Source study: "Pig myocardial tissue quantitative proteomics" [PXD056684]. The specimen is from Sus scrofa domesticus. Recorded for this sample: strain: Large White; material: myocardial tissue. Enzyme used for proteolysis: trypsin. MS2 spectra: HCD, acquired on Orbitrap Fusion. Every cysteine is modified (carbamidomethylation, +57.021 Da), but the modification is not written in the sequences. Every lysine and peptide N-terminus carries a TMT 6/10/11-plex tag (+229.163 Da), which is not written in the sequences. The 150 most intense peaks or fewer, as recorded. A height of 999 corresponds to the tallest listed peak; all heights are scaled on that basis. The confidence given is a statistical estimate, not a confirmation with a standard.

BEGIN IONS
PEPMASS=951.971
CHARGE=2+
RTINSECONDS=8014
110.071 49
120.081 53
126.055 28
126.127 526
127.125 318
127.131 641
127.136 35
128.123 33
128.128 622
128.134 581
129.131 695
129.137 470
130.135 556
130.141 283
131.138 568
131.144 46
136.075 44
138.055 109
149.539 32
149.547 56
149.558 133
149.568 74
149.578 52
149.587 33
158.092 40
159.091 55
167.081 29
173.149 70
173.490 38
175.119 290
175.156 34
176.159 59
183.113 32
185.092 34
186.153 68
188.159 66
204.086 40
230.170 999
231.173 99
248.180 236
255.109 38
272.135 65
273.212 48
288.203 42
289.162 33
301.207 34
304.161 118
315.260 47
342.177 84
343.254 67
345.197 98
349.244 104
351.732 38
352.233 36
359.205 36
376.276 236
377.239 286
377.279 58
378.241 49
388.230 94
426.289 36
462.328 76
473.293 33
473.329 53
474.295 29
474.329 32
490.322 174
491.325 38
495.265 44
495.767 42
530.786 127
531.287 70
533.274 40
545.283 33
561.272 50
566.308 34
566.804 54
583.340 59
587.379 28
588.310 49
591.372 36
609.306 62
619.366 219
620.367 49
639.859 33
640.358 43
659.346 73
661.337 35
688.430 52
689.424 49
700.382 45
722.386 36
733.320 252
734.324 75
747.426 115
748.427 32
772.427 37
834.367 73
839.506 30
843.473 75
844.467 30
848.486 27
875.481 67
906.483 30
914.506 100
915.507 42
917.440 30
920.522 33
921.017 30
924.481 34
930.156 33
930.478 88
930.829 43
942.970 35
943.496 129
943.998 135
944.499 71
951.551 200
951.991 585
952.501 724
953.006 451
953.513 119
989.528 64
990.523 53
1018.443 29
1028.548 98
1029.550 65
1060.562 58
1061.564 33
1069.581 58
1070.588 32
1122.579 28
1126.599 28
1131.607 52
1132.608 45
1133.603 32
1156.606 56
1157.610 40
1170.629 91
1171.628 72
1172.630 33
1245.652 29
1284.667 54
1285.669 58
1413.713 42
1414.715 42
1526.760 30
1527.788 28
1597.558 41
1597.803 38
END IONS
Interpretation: DSEGDTPSLINWPSR, 0.99
Molecular formula: C79[13C]4H128N21[15N]O29
Monoisotopic mass: 1901.9322 Da
Intensity explained: 47%
Fragment assignments: y1+ at 175.119 | y3+ at 359.205 | y4+ at 545.283 | y9+ at 1069.581 | y10+ at 1170.629 | b1+ at 345.197 | b3+ at 561.272 | b5+ at 733.320 | b6+ at 834.367 | y1-NH3+ at 158.092 | y3-NH3+ at 342.177 | a3+ at 533.274 | precursor-H2O++ at 942.970 | imm. W at 159.091 | tag ion at 230.170 | reporter at 126.127 | reporter at 127.125 | reporter at 127.131 | reporter at 127.136 | reporter at 128.123 | reporter at 128.128 | reporter at 128.134 | reporter at 129.131 | reporter at 129.137 | reporter at 130.135 | reporter at 130.141 | reporter at 131.138 | reporter at 131.144 | tag ion 13C at 231.173 | b5+ 13C at 734.324 | y9+ 13C at 1070.588 | y10+ 13C at 1171.628 | y10+ 13C2 at 1172.630